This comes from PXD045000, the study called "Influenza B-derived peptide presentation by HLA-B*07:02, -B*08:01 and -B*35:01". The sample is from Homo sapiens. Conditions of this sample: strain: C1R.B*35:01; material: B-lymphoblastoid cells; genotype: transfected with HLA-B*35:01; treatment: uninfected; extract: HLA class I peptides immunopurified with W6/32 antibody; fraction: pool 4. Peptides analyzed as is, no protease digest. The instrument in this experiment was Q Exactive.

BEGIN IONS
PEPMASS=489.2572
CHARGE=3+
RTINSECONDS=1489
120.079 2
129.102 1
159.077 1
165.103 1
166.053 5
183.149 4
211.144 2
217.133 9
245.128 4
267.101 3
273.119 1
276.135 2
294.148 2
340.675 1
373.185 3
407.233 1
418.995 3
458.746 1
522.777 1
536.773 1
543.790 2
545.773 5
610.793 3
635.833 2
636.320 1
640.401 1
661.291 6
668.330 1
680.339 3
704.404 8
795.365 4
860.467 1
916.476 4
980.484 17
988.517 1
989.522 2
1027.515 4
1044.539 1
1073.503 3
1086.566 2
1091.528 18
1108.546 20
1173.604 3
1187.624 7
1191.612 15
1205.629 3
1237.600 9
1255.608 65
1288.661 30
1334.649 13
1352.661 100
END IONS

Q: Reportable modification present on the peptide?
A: Yes. Modification list: oxidation on M12.

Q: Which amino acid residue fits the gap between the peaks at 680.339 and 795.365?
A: The gap equals 115.026 and corresponds to aspartate (D), which has a residue mass of 115.027.

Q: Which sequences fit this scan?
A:
  LPFQGKDRKETM[Oxidation] - almost certain

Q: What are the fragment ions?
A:
ion	m/z
F immonium	120.079
y_1	166.053
a_2	183.149
b_2	211.144
internal PF-CO	217.133
internal PF	245.128
y_2	267.101
internal FQ	276.135
y_5++	340.675
internal PFQ	373.185
y_9-H2O++	545.773
y_5	680.339
y_6	795.365
y_8	980.484
y_9-CH4SO	1044.539
y_9	1108.546
y_10-CH4SO	1191.612
y_10-H2O	1237.600
y_10	1255.608
y_11-CH4SO	1288.661
y_11-H2O	1334.649
y_11	1352.661

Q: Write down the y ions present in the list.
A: y1, y2, y5, y6, y8, y9, y10 and y11.

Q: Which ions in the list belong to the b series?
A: b2.

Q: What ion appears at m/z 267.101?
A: Peak at m/z 267.101, assigned y_2: the last 2 residues (TM), charge 1+.

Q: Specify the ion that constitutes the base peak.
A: The ion y_11 gives the peak at m/z 1352.661; it corresponds to the last 11 residues (PFQGKDRKETM), charge 1+.